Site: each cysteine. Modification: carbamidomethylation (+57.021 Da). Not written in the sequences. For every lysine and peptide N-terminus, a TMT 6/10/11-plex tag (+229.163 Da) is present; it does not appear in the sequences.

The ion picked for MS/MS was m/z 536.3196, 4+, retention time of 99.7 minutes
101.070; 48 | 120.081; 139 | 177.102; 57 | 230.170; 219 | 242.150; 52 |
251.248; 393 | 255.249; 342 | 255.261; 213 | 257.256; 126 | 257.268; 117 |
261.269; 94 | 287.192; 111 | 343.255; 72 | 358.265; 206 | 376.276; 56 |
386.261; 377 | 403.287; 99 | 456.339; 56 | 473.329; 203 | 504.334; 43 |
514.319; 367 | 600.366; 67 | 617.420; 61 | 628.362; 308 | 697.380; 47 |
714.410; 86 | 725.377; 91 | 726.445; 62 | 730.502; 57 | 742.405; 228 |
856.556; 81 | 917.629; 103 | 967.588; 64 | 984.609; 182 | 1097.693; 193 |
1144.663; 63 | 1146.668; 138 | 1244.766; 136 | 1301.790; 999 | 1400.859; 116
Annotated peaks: 376.276: y1, 473.329: y2, 856.556: y5, 984.609: y6, 1097.693: y7, 1244.766: y8, 1301.790: y9, 1400.859: y10, 287.192: b1, 386.261: b2, 514.319: b3, 628.362: b4, 742.405: b5, 726.445: y4-NH3, 967.588: y6-NH3, 725.377: b5-NH3, 358.265: a2, 600.366: a4, 714.410: a5, 242.150: int. IQ, 101.070: imm(Q), 120.081: imm(F), 230.170: tag ion
Possible identities:
* GVQNNVGFIQLNRPK, 99%
Mods: only the fixed ones
Precursor mass error: +0.8 ppm
Intensity explained: 68%
Backbone bonds with an ion: 12 of 14
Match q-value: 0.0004
Neutral mass: 2141.249 Da

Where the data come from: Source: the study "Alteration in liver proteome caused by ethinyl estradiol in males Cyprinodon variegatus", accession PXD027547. Organism: Cyprinodon variegatus. Conditions of this sample: run type: fraction series; material: liver; sex: male; TMT mix: 5 ethinyl estradiol 100 ng/L pools and 5 solvent control (DMSO) pools; time: 7 days exposure. Cleavage enzyme: trypsin. The mass spectrometer used for acquisition was LTQ Orbitrap Elite.